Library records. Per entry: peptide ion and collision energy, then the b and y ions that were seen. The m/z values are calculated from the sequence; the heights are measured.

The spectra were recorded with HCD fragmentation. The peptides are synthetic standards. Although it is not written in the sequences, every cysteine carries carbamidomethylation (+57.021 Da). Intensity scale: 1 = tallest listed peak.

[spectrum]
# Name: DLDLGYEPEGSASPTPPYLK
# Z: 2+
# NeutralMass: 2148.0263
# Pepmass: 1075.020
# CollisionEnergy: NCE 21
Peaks
1) 1343.684,1.000 [y13]
2) 806.357,0.514 [b7]
3) 617.366,0.329 [y5]
4) 677.314,0.254 [b6]
5) 1472.727,0.224 [y14]
6) 344.145,0.197 [b3]
7) 815.466,0.160 [y7]
8) 514.251,0.151 [b5]
9) 903.451,0.133 [y17^2]
10) 902.498,0.116 [y8]
11) 457.229,0.112 [b4]
12) 672.346,0.094 [y13^2]
13) 1692.812,0.094 [y16]
14) 1117.589,0.081 [y11]
15) 1532.675,0.066 [b15]
16) 846.909,0.059 [y16^2]
17) 973.535,0.054 [y9]
18) 1334.575,0.051 [b13]
19) 1635.790,0.049 [y15]
20) 960.965,0.048 [y18^2]
21) 1032.452,0.042 [b9]
22) 736.867,0.036 [y14^2]
23) 1060.567,0.036 [y10]
24) 1247.543,0.035 [b12]
25) 229.118,0.032 [b2]
26) 260.197,0.030 [y2]
27) 147.113,0.029 [y1]
28) 818.399,0.023 [y15^2]
29) 1176.505,0.023 [b11]
30) 520.313,0.021 [y4]
31) 1246.631,0.020 [y12]

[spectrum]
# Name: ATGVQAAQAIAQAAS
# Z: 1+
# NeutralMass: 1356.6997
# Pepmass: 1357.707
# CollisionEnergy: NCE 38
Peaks
1) 528.278,1.000 [b6]
2) 457.241,0.797 [b5]
3) 329.182,0.681 [b4]
4) 599.315,0.646 [b7]
5) 727.373,0.414 [b8]
6) 798.410,0.356 [b9]
7) 230.114,0.279 [b3]
8) 173.092,0.225 [b2]
9) 177.087,0.053 [y2]

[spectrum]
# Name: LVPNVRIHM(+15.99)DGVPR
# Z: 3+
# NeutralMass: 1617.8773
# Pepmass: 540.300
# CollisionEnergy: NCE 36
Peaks
1) 428.262,1.000 [y4]
2) 703.870,0.926 [y12^2]
3) 655.343,0.371 [y11^2]
4) 272.172,0.229 [y2]
5) 213.160,0.219 [b2]
6) 543.289,0.210 [y5]
7) 598.322,0.205 [y10^2]
8) 175.119,0.182 [y1]
9) 371.240,0.031 [y3]
10) 548.788,0.026 [y9^2]
11) 414.195,0.022 [y7^2]

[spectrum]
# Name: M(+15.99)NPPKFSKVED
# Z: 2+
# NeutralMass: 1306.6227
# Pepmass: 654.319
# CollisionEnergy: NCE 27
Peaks
1) 523.779,1.000 [y9^2]
2) 1046.552,0.797 [y9]
3) 262.086,0.773 [b2]
4) 587.800,0.441 [b10^2]
5) 523.279,0.289 [b9^2]
6) 263.087,0.158 [y2]
7) 949.499,0.157 [y8]
8) 946.482,0.122 [b8]
9) 1045.550,0.106 [b9]
10) 473.744,0.098 [b8^2]
11) 362.156,0.079 [y3]
12) 359.138,0.075 [b3]
13) 724.351,0.058 [y6]
14) 577.283,0.045 [y5]
15) 580.801,0.042 [y10^2]
16) 490.251,0.037 [y4]
17) 818.387,0.033 [b7]
18) 731.354,0.027 [b6]
19) 852.446,0.026 [y7]
20) 1160.595,0.025 [y10]
21) 475.253,0.024 [y8^2]
22) 584.286,0.018 [b5]
23) 134.045,0.013 [y1]

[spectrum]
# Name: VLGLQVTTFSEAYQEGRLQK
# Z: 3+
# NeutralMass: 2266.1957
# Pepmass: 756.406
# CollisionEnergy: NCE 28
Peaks
1) 1028.029,1.000 [y18^2]
2) 829.413,0.635 [y14^2]
3) 942.976,0.534 [y16^2]
4) 878.947,0.515 [y15^2]
5) 270.181,0.406 [b3]
6) 213.160,0.305 [b2]
7) 778.889,0.149 [y13^2]
8) 728.365,0.132 [y12^2]
9) 1084.571,0.111 [y19^2]
10) 999.518,0.091 [y17^2]
11) 858.479,0.084 [y7]
12) 1308.654,0.081 [y11]
13) 1021.543,0.079 [y8]
14) 730.421,0.079 [y6]
15) 383.265,0.074 [b4]
16) 511.324,0.068 [b5]
17) 601.378,0.061 [y5]
18) 1092.580,0.038 [y9]
19) 1657.818,0.036 [y14]
20) 147.113,0.033 [y1]
21) 940.481,0.032 [b17^2]
22) 1455.723,0.030 [y12]
23) 654.831,0.025 [y11^2]
24) 388.255,0.023 [y3]
25) 610.392,0.019 [b6]

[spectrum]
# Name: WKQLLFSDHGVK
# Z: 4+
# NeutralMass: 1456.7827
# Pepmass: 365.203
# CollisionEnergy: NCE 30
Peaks
1) 642.321,1.000 [y6]
2) 440.262,0.565 [y4]
3) 395.198,0.454 [y7^2]
4) 321.664,0.300 [y6^2]
5) 443.240,0.295 [b3]
6) 147.113,0.281 [y1]
7) 555.289,0.275 [y5]
8) 303.203,0.269 [y3]
9) 789.389,0.263 [y7]
10) 556.324,0.194 [b4]
11) 315.182,0.151 [b2]
12) 220.634,0.090 [y4^2]
13) 222.124,0.060 [b3^2]
14) 278.148,0.055 [y5^2]
15) 246.181,0.039 [y2]
16) 902.473,0.026 [y8]

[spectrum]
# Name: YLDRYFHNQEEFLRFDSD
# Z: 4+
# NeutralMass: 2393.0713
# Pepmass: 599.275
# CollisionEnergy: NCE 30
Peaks
1) 134.045,1.000 [y1]
2) 725.341,0.994 [b16^3]
3) 748.334,0.765 [b11^2]
4) 754.352,0.484 [b17^3]
5) 683.812,0.382 [b10^2]
6) 619.291,0.363 [b9^2]
7) 752.357,0.329 [y6]
8) 639.273,0.271 [y5]
9) 555.262,0.261 [b8^2]
10) 221.077,0.260 [y2]
11) 498.240,0.210 [b7^2]
12) 821.868,0.175 [b12^2]
13) 899.426,0.170 [y7]
14) 637.976,0.142 [b14^3]
15) 995.473,0.131 [b7]
16) 277.155,0.084 [b2]

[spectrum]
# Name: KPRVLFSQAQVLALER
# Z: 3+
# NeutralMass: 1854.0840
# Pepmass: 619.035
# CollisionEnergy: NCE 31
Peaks
1) 601.367,1.000 [y5]
2) 700.435,0.678 [y6]
3) 828.494,0.533 [y7]
4) 828.509,0.533 [b7]
5) 488.283,0.508 [y4]
6) 578.335,0.446 [b10^2]
7) 514.298,0.367 [y9^2]
8) 514.306,0.367 [b9^2]
9) 899.531,0.324 [y8]
10) 478.787,0.263 [b8^2]
11) 175.119,0.194 [y1]
12) 1027.589,0.189 [y9]
13) 1027.605,0.189 [b9]
14) 417.246,0.179 [y3]
15) 627.870,0.147 [b11^2]
16) 741.477,0.126 [b6]
17) 956.568,0.121 [b8]
18) 864.002,0.119 [y15^2]
19) 414.751,0.095 [y7^2]
20) 414.758,0.095 [b7^2]
21) 594.409,0.092 [b5]
22) 1155.663,0.090 [b10]
23) 371.242,0.066 [b6^2]
24) 304.162,0.054 [y2]
25) 684.411,0.053 [b12^2]
26) 301.187,0.026 [y5^2]
27) 226.155,0.023 [b2]
28) 1114.621,0.019 [y10]
29) 719.930,0.019 [b13^2]
30) 382.256,0.018 [b3]
31) 450.269,0.018 [y8^2]
32) 297.708,0.017 [b5^2]
33) 481.325,0.015 [b4]